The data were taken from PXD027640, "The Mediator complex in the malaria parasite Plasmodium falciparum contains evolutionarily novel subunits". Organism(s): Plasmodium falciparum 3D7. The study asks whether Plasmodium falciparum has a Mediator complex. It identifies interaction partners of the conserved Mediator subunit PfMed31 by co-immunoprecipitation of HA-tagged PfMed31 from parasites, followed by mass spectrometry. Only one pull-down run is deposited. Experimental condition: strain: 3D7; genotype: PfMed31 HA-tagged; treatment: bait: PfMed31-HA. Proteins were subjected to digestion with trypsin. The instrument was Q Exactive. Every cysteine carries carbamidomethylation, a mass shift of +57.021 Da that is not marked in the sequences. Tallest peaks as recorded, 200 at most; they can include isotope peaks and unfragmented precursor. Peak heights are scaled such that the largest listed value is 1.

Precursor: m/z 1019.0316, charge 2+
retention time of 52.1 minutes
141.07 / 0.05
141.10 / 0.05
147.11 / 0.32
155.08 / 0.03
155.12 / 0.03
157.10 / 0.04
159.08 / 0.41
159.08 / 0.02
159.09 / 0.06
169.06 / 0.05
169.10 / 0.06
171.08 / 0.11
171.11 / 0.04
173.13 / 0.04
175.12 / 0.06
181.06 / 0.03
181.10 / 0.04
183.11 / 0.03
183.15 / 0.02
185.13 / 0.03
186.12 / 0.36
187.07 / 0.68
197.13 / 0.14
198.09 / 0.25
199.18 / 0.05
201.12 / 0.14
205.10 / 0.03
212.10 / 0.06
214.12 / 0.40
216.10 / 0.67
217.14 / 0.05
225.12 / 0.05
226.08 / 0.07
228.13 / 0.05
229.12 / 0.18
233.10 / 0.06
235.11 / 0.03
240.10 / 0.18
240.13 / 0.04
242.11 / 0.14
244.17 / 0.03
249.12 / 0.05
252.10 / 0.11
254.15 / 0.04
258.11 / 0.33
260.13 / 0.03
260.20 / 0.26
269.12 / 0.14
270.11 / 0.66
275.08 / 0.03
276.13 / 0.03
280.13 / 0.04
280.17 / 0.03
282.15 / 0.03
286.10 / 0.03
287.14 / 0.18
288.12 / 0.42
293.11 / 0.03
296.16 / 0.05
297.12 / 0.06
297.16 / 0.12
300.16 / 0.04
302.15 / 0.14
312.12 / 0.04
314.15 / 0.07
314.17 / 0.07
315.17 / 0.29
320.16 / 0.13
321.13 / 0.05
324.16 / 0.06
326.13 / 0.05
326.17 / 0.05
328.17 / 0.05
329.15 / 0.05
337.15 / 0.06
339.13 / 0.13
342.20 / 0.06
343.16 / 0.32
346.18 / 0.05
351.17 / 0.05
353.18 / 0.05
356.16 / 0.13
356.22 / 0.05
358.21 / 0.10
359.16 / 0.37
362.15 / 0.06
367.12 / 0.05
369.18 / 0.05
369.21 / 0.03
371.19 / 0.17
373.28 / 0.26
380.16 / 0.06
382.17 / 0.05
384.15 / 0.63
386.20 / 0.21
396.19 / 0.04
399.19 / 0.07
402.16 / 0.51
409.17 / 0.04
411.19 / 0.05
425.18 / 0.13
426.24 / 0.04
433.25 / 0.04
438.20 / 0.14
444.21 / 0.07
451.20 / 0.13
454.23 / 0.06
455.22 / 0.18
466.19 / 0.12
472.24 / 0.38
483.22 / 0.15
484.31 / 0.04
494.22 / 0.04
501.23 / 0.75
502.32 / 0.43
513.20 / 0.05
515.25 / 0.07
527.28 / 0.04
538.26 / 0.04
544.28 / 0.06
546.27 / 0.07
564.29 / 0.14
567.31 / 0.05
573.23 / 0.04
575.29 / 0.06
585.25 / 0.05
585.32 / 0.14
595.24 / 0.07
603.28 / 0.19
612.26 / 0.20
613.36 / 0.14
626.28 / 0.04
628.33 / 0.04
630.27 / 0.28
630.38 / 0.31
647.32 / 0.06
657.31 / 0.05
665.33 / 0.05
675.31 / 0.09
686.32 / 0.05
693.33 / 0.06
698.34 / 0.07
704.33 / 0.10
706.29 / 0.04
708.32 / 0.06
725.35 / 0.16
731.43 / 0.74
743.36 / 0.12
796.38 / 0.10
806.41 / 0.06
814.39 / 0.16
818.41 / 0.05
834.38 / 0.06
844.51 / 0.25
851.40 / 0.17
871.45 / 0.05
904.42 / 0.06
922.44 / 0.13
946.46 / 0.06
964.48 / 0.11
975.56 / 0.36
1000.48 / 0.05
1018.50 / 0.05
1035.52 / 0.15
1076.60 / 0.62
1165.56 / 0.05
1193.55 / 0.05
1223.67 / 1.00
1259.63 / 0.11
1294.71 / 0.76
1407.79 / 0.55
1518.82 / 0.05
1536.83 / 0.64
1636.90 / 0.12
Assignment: DATNVELAFTMITQELIK
Reliability: near certain
Modified residues: none
Calculated mass: 2036.0500 Da
From protein: Ras-related protein Rab-1A (PF3D7_0513800, Q8I3W9)
Position in protein: 158-175
Neutral mass: 2036.049 Da
Marked peaks: y1 147.11; a2 159.08; b2-H2O 169.06; internal-LA 185.13; internal-NV-CO 186.12; b2 187.07; internal-TN-H2O 198.09; internal-VE-CO 201.12; internal-TM-CO 205.10; internal-NV 214.12; internal-TN 216.10; internal-VE 229.12; internal-TM 233.10; internal-QE-H2O 240.10; internal-FT 249.12; internal-QE 258.11; a3 260.13; y2 260.20; internal-ATN-H2O 269.12; b3-H2O 270.11; internal-ATN 287.14; b3 288.12; internal-ELA-H2O 296.16; internal-TNV-H2O 297.16; internal-AFT-H2O 302.15; internal-ELA 314.17; internal-TNV 315.17; internal-AFT 320.16; internal-TMI-H2O 328.17; internal-VEL 342.20; internal-NVE 343.16; internal-TMI 346.18; internal-QEL-H2O 353.18; internal-ELI 356.22; internal-TQE 359.16; internal-FTM-H2O 362.15; internal-QEL 371.19; y3 373.28; internal-FTM 380.16; b4-H2O 384.15; internal-ATNV 386.20; b4 402.16; internal-LAFT 433.25; internal-TNVE 444.21; internal-AFTM 451.20; internal-ITQE 472.24; b5-H2O 483.22; y4-H2O 484.31; b5 501.23; y4 502.32; b6-H2O 612.26; y5-NH3 613.36; b6 630.27; y5 630.38; b7-H2O 725.35; y6 731.43; b7 743.36; b8-H2O 796.38; b8 814.39; y7 844.51; y8 975.56; y9 1076.60; a11 1165.56; b11 1193.55; y10 1223.67; y11 1294.71; y12 1407.79; y13-H2O 1518.82; y13 1536.83